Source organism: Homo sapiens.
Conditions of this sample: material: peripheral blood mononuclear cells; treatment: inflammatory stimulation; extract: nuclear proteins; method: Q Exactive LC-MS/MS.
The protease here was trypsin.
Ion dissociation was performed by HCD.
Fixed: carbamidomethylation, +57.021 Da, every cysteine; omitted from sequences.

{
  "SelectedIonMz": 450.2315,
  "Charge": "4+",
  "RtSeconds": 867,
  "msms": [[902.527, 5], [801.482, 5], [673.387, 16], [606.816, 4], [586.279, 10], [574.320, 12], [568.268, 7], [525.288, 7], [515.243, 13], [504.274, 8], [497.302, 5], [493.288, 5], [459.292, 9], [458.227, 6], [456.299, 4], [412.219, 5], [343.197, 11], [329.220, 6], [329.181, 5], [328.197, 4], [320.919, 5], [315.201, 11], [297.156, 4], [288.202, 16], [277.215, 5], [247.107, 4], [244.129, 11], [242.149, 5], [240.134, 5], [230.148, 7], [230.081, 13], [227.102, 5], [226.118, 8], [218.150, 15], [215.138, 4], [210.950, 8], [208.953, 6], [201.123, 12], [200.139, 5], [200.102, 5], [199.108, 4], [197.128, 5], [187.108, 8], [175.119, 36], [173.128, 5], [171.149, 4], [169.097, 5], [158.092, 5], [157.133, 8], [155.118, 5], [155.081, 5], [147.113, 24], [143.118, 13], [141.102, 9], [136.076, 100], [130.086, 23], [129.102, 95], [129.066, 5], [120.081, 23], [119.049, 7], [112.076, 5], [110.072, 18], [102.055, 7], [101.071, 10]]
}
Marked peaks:
  147.11 y1 +K
  218.15 y2 +A
  459.29 y4 +LQ
  230.15 y4^2
  574.32 y5 +D
  673.39 y6 +V
  801.48 y7 +K
  902.53 y8 +T
  525.29 y9^2 +M(ox)
  606.82 y10^2 +Y
  244.13 b2 +KD
  343.20 b3 +V
  458.23 b4 +D
  515.24 b5 +G
  586.28 b6 +A
  129.10 y1-H2O
  130.09 y1-NH3
  200.14 y2-H2O
  201.12 y2-NH3
  329.18 y3-NH3
  328.20 y6-H2O^2
  493.29 y9-CH4SO^2
  226.12 b2-H2O
  227.10 b2-NH3
  568.27 b6-H2O
  315.20 a3
  129.07 internal GA
  200.10 internal QA
  242.15 internal LQ
  329.22 internal TKV
  101.07 imm. Q
  136.08 imm. Y
Sequence: KDVDGAYM(ox)TKVDLQAK (very high)
Theoretical neutral mass: 1796.8979 Da
Matched intensity: 64%
Protein match: Keratin, type II cytoskeletal 1 (KRT1, P04264)
Protein positions: 289-304
Species: Homo sapiens
Precursor neutral mass: 1796.897 Da
Residues whose order the peaks leave open: K1-D2, L13-Q14